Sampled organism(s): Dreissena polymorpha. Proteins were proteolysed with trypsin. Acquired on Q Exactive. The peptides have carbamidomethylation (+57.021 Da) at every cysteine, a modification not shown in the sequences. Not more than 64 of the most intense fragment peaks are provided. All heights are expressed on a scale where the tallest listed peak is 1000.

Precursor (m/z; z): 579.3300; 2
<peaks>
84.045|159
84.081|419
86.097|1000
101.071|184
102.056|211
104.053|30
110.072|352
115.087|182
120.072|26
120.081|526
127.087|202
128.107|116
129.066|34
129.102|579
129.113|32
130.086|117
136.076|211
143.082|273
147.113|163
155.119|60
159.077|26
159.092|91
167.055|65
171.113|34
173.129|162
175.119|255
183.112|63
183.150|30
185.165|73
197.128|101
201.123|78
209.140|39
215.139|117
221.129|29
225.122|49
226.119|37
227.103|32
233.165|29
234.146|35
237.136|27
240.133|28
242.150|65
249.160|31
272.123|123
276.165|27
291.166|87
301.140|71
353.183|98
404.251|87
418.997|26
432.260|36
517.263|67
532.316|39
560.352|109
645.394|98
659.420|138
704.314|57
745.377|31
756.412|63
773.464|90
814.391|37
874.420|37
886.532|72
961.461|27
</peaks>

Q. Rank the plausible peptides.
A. AAELQLQLGSK
Confidence in the match: 0.99

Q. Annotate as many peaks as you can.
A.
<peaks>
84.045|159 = Imm-E-H2O
84.081|419 = Imm-K-NH3
86.097|1000 = Imm-L/I
101.071|184 = Imm-Q
102.056|211 = Imm-E
104.053|30 = ?
110.072|352 = ?
115.087|182 = a2
120.072|26 = ?
120.081|526 = ?
127.087|202 = ?
128.107|116 = ?
129.066|34 = ?
129.102|579 = y1-H2O
129.113|32 = ?
130.086|117 = y1-NH3
136.076|211 = ?
143.082|273 = b2
147.113|163 = y1
155.119|60 = ?
159.077|26 = ?
159.092|91 = ?
167.055|65 = ?
171.113|34 = ?
173.129|162 = ?
175.119|255 = ?
183.112|63 = ?
183.150|30 = ?
185.165|73 = ?
197.128|101 = ?
201.123|78 = ?
209.140|39 = ?
215.139|117 = ?
221.129|29 = ?
225.122|49 = ?
226.119|37 = ?
227.103|32 = ?
233.165|29 = ?
234.146|35 = y2
237.136|27 = ?
240.133|28 = ?
242.150|65 = ?
249.160|31 = ?
272.123|123 = b3
276.165|27 = ?
291.166|87 = y3
301.140|71 = ?
353.183|98 = ?
404.251|87 = y4
418.997|26 = ?
432.260|36 = ?
517.263|67 = ?
532.316|39 = y5
560.352|109 = ?
645.394|98 = y6
659.420|138 = ?
704.314|57 = ?
745.377|31 = ?
756.412|63 = y7-NH3
773.464|90 = y7
814.391|37 = ?
874.420|37 = ?
886.532|72 = y8
961.461|27 = ?
</peaks>

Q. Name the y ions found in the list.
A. y1, y2, y3, y4, y5, y6, y7 and y8.

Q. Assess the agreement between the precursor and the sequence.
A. Error in ppm: +0.2 (calculated m/z 579.3299).